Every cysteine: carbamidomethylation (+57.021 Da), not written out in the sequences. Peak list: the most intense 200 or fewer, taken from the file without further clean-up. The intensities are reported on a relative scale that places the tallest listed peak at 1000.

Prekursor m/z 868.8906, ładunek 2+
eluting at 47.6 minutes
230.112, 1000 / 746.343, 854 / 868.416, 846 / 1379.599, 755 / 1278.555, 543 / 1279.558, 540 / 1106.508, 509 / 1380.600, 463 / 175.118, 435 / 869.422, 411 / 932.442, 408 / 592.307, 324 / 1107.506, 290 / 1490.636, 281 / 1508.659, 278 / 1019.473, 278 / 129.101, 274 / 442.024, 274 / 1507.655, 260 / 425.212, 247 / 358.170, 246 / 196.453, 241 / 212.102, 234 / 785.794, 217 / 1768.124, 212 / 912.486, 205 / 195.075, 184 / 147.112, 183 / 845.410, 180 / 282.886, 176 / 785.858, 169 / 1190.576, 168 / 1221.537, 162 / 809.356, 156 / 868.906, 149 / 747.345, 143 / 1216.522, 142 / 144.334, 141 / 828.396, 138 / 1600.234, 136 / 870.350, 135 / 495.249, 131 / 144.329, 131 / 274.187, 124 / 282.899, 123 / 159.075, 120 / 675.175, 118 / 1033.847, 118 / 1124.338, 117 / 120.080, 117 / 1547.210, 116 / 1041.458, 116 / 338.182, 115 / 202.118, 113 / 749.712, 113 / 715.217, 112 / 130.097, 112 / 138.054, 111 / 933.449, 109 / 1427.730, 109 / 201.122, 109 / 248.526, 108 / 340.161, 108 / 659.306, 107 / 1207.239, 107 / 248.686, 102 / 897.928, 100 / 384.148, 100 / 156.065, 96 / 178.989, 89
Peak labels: 175.118 y1 +R, 338.182 y2 +Y, 425.212 y3 +S, 659.306 y5 +SF, 746.343 y6 +S, 845.410 y7 +V, 932.442 y8 +S, 1019.473 y9 +S, 1106.508 y10 +S, 1221.537 y11 +D, 1278.555 y12 +G, 1379.599 y13 +T, 1507.655 y14 +Q, 230.112 b2 +TQ, 358.170 b3 +Q, 1490.636 y14-NH3, 809.356 y15-H2O^2+, 212.102 b2-H2O, 340.161 b3-H2O, 202.118 a2, 159.075 internal-TG, 120.080 imm(F), 747.345 y6 13C, 933.449 y8 13C, 1107.506 y10 13C, 1279.558 y12 13C, 1380.600 y13 13C, 1508.659 y14 13C
Best candidate: TQQTGDSSSVSSFSYR
Certainty: near certain
Formula: C71H109N21O30; Calculated mass: 1735.7649 Da; Precursor error: +1.0 ppm; Intensity explained: 56%; From protein: GRIP1 associated protein 1 (GRIPAP1, A0A671TZ74); Residues: 701-716; Observed mass: 1735.767 Da

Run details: The sample material stems from Sparus aurata. Conditions of this sample: material: skin mucus; treatment: hypoxia. enzyme=trypsin. Instrument for these spectra: Q Exactive.